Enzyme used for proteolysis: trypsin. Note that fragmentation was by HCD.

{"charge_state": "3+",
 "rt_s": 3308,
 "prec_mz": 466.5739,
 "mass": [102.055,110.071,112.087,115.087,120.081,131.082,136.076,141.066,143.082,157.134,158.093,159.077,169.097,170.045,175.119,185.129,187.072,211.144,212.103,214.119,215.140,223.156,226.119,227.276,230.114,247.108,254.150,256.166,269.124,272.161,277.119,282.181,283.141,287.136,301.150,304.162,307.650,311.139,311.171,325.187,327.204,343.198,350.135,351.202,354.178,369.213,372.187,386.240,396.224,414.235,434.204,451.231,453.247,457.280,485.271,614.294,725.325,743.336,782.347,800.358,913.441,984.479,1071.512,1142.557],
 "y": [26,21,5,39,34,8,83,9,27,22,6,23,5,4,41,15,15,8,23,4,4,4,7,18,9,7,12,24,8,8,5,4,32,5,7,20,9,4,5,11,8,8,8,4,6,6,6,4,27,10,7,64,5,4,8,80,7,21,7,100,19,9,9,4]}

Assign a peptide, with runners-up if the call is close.
1. AALASALGEYFER (prob. 99%)

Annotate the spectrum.
imm(E) (102.055), imm(R-NH3) (112.087), a2 (115.087), imm(F) (120.081), internal-AS-CO (131.082), imm(Y) (136.076), internal-AS-H2O (141.066), b2 (143.082), internal-AL-CO (157.134), y1-NH3 (158.093), internal-AS (159.077), y1 (175.119), internal-AL (185.129), internal-GE (187.072), internal-ASA-H2O (212.103), y3++ (226.119), internal-ASA (230.114), internal-LAS-H2O (254.150), b3 (256.166), internal-LAS (272.161), internal-FE (277.119), y2-NH3 (287.136), y2 (304.162), y4++ (307.650), internal-YF (311.139), b4 (327.204), internal-ALAS (343.198), internal-GEY (350.135), a5 (386.240), b5-H2O (396.224), b5 (414.235), y3-NH3 (434.204), y3 (451.231), a6 (457.280), b6 (485.271), y4 (614.294), y5-H2O (725.325), y5 (743.336), y6-H2O (782.347), y6 (800.358), y7 (913.441), y8 (984.479), y9 (1071.512), y10 (1142.557)

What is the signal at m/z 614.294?
The ion observed at m/z 614.294 is y4. It represents the last 4 residues (YFER), charge 1+.

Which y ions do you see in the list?
y1, y2, y3, y4, y5, y6, y7, y8, y9 and y10.

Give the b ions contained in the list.
b2, b3, b4, b5 and b6.

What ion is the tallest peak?
That peak, m/z 800.358, is y6: the last 6 residues (GEYFER), charge 1+.